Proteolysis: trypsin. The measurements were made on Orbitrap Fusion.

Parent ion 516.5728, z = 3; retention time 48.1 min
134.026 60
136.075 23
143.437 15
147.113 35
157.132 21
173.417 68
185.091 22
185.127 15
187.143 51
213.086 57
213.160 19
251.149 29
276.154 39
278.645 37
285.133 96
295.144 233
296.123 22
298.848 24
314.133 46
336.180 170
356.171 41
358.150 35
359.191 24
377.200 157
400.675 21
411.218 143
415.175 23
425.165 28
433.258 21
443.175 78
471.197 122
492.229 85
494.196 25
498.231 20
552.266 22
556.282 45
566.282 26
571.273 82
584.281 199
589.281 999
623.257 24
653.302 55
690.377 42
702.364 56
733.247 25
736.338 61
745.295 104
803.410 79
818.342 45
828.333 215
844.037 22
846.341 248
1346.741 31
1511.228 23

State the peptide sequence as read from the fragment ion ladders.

The 3+ precursor ion, m/z 516.5728, has neutral mass 1546.697 Da.

Take water plus a proton (19.018) as the start and read the y series from the C-terminus:
y1 147.113: +128.095 = K
y2 276.154: +129.041 = E
y3 377.200: +101.046 = T
y4 492.229: +115.029 = D
y5 589.281: +97.052 = P
y6 702.364: +113.083 = L/I
y7 803.410: +101.046 = T
Last y ion to whole peptide (MH+): 744.29 = a gap of unknown composition

b fragments, read from the N-terminus, starting with one proton (1.007):
b2 285.133: +284.126 = a gap (could be F + H, in either order)
b3 356.171: +71.038 = A
b4 471.197: +115.026 = D
b5 584.281: +113.084 = L/I
b6 745.295: +161.014 = C(+58.01)
b7 846.341: +101.046 = T

These steps get as far as [gap 284.126]ADLC[+58.0055]TLPDTEK, leaving the gaps open. Any L could be I.

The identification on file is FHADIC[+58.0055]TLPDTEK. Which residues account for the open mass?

- FH: calculated 284.127, observed 284.126
The whole peptide comes to 1546.697 Da, against 1546.697 measured.

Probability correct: 99%
Peak annotations:
147.113: y1
185.091: int. PD-CO
213.086: int. PD
276.154: y2
285.133: b2
295.144: y5^2
296.123: int. PDT-H2O
314.133: int. PDT
356.171: b3
359.191: y3-H2O
377.200: y3
443.175: int. PDTE
471.197: b4
492.229: y4
556.282: a5
571.273: y5-H2O
584.281: b5
589.281: y5
702.364: y6
745.295: b6
803.410: y7
818.342: a7
828.333: b7-H2O
846.341: b7